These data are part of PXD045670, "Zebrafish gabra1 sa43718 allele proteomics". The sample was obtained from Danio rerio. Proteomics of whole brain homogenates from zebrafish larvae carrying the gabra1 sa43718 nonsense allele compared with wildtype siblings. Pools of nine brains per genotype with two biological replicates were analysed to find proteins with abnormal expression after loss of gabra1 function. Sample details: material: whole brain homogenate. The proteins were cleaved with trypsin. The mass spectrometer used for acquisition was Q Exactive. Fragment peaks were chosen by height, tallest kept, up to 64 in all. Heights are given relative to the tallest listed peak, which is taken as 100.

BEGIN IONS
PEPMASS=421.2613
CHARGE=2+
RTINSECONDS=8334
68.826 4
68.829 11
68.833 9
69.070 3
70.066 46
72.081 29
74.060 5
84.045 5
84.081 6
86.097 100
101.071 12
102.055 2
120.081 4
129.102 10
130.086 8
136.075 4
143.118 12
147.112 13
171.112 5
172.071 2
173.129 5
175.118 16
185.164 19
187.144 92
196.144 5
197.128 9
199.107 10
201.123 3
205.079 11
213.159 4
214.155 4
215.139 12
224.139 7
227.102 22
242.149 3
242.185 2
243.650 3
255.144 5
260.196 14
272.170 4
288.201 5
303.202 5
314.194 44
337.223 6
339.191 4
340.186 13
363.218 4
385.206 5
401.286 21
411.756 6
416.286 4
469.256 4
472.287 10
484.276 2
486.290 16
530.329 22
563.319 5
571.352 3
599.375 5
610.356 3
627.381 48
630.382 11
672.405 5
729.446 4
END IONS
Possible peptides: {"TLPELIR": "95%"}
Mods: none; Formula: C38H68N10O11; Theoretical neutral mass: 840.5069 Da; Error: +1.4 ppm; Share of listed intensity explained: 60%; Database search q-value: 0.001; Residues the ladder does not order: T1-L2
Peaks accounted for: {"175.118": "y1", "288.201": "y2", "401.286": "y3", "530.329": "y4", "627.381": "y5", "314.194": "y5++", "215.139": "b2", "610.356": "y5-NH3", "197.128": "b2-H2O", "74.060": "a1", "187.144": "a2", "199.107": "int PE-CO", "227.102": "int PE", "340.186": "int LPE", "70.066": "imm(P)", "84.045": "imm(E-H2O)", "86.097": "imm(L/I)", "102.055": "imm(E)"}